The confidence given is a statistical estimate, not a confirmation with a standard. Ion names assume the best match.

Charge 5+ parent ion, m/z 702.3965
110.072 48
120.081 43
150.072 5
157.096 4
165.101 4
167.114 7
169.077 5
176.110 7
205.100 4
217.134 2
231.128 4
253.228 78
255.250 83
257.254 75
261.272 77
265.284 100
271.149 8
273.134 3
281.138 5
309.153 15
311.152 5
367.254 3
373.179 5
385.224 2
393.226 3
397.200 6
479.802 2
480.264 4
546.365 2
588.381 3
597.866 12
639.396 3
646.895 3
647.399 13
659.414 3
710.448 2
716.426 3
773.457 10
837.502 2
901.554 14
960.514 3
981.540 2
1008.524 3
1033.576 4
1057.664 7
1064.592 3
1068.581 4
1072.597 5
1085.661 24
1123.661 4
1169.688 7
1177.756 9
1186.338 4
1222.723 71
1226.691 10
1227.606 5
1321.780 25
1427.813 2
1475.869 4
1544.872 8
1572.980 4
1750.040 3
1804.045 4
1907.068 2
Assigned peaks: 1222.723 (b5), 110.072 (immonium H), 120.081 (immonium F), 1321.780 (b6), 1085.661 (b4), 1226.691 (y10), 773.457 (y5), 1544.872 (b9-18), 1057.664 (a4), 1072.597 (y8), 480.264 (y7^2), 1475.869 (b8), 588.381 (y2), 659.414 (y3), 716.426 (y4), 1008.524 (y17-17^2)
Top hit: [+304.2071]-YK[+304.2071]GQHVPGSPFQFTVGPLGEGGAHK[+304.2071]
Estimated confidence: 0.90
Modifications: a TMTpro tag on the N-terminus, a TMTpro tag on K2 and a TMTpro tag on K25
Monoisotopic mass: 3506.9244 Da
Bonds covered: 11 of 24
Neutral mass: 3506.946 Da

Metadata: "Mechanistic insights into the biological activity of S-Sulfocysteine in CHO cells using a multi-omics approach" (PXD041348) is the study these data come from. Sample species: Cricetulus griseus. The sample: run type: fraction series; strain: CHO-K1 GS; material: cells; extract: tryptic peptides, high pH reversed-phase fraction; fraction: fraction 4. Digestion enzyme: trypsin. Acquisition was done on timsTOF Pro.